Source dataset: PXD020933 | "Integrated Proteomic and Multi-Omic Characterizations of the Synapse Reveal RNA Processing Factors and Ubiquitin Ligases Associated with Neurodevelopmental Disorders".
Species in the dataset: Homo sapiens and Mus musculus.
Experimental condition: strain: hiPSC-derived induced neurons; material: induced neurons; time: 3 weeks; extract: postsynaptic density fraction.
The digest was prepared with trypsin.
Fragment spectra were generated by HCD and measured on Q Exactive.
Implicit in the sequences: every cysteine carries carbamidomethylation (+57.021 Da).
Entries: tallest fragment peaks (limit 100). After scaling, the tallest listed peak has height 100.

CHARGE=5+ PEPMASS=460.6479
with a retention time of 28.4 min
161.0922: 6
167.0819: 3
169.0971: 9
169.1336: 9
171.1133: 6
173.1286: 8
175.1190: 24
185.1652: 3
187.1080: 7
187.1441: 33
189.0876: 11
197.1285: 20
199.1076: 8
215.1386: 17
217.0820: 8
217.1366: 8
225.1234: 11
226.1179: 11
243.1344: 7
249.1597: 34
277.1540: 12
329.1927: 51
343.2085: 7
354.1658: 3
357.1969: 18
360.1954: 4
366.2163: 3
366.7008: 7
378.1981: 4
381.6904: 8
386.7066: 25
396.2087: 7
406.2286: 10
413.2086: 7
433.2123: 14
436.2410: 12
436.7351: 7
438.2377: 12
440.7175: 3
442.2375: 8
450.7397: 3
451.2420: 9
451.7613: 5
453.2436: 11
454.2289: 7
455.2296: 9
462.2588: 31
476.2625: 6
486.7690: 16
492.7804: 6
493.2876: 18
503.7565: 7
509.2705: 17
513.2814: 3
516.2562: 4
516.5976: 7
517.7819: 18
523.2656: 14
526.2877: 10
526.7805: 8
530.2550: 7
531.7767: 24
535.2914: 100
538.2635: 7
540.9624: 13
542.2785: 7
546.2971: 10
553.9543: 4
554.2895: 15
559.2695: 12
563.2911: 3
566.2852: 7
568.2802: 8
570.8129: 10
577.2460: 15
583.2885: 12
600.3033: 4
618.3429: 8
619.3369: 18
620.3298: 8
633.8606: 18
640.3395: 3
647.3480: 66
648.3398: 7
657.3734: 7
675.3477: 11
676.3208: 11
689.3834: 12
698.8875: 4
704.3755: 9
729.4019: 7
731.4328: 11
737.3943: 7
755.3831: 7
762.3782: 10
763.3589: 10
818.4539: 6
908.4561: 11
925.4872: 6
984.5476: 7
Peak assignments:
* 175.1190 = y1 +R
* 343.2085 = y3 +PA
* 657.3734 = y6 +GTR
* 329.1927 = y6(2+)
* 386.7066 = y7(2+) +N(deam)
* 436.2410 = y8(2+) +V
* 486.7690 = y9(2+) +T
* 535.2914 = y10(2+) +P
* 357.1969 = y10(3+)
* 570.8129 = y11(2+) +A
* 619.3369 = y12(2+) +P
* 553.9543 = y16(3+)
* 493.2876 = b4
* 925.4872 = b8
* 531.7767 = b9(2+) +H
* 755.3831 = y7-NH3
* 526.2877 = y10-H2O(2+)
* 526.7805 = y10-NH3(2+)
* 476.2625 = b4-NH3
* 908.4561 = b8-NH3
* 523.2656 = b9-NH3(2+)
Candidates, best first:
* KINHFLGDHPAPTVN(deam)GTRPAR - 0.99
Mods: deamidation on N15; Elemental formula: C101H159N33O29; Theoretical neutral mass: 2298.1981 Da; Bonds covered: 12 of 20; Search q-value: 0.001; From protein: Kinesin-like protein KIF21B (KIF21B, O75037); Residues: 876-896; Protein's organism: Homo sapiens; Measured neutral mass: 2298.203 Da; Order taken from the database: K1-H4, L6-D8, G16-R18, P19-A20